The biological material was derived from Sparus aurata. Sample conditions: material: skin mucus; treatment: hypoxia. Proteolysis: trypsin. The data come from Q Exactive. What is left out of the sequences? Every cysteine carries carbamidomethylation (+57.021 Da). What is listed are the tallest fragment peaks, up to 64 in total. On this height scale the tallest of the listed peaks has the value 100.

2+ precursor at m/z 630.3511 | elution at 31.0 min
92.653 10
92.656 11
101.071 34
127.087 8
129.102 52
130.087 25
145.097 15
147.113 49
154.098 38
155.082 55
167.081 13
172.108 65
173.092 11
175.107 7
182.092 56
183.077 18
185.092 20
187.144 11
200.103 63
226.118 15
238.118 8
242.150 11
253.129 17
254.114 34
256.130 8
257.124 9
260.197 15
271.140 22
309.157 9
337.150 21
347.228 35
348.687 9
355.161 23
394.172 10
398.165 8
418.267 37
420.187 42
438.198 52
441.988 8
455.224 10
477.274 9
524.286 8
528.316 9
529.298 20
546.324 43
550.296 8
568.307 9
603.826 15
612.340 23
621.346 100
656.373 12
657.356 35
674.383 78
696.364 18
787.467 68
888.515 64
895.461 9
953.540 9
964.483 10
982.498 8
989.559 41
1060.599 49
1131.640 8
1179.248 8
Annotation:
ion	m/z
a_1	101.071
y_1-H2O	129.102
y_1-NH3	130.087
internal AT-CO	145.097
y_1	147.113
internal AT-H2O	155.082
a_2	172.108
internal AT	173.092
b_2-H2O	182.092
b_2-NH3	183.077
b_2	200.103
internal LQ	242.150
b_3-H2O	253.129
b_3-NH3	254.114
internal QQ	257.124
y_2	260.197
b_3	271.140
y_3	347.228
b_4-NH3	355.161
y_4	418.267
b_5-H2O	455.224
y_5-H2O	528.316
y_5-NH3	529.298
y_5	546.324
b_6-H2O	568.307
parent-H2O++	621.346
y_6-H2O	656.373
y_6-NH3	657.356
y_6	674.383
b_7-H2O	696.364
y_7	787.467
y_8	888.515
b_9-H2O	895.461
b_10-H2O	982.498
y_9	989.559
y_10	1060.599
y_11	1131.640
Possible sequences:
* QAATTLQQASLK (prob. 99%)
Modified residues: none | Formula: C53H94N16O19 | Monoisotopic mass: 1258.6881 Da | Matched intensity: 75% | Backbone bonds with an ion: 11 of 11 | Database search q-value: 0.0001 | Neutral mass: 1258.688 Da | Residues whose order the peaks leave open: none